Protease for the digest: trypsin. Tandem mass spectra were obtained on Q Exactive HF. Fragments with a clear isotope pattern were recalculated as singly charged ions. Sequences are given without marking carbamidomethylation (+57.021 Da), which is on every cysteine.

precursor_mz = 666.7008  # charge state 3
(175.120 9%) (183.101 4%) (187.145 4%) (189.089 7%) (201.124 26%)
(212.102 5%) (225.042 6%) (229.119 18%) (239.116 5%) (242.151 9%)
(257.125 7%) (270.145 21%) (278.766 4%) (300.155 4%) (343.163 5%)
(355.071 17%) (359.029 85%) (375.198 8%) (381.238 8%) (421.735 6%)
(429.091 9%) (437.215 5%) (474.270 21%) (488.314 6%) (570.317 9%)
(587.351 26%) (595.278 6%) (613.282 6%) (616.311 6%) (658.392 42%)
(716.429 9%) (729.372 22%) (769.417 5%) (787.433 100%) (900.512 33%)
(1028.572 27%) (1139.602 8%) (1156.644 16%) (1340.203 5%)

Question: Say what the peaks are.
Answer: 175.120 y1, 189.089 b2, 242.151 int(IQ), 257.125 int(QQ), 270.145 b3-H2O, 300.155 int(VAE), 343.163 int(DNI), 375.198 y3, 474.270 y4, 570.317 y5-NH3, 587.351 y5, 658.392 y6, 729.372 b7, 769.417 y7-H2O, 787.433 y7, 900.512 y8, 1028.572 y9, 1139.602 y10-NH3, 1156.644 y10

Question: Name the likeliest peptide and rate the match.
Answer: TSVVDNIIQQIEAIVAER (99%)

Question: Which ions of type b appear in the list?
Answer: b2 and b7.

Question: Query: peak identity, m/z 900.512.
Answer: The ion y8 accounts for m/z 900.512: the last 8 residues (IEAIVAER), charge 1+.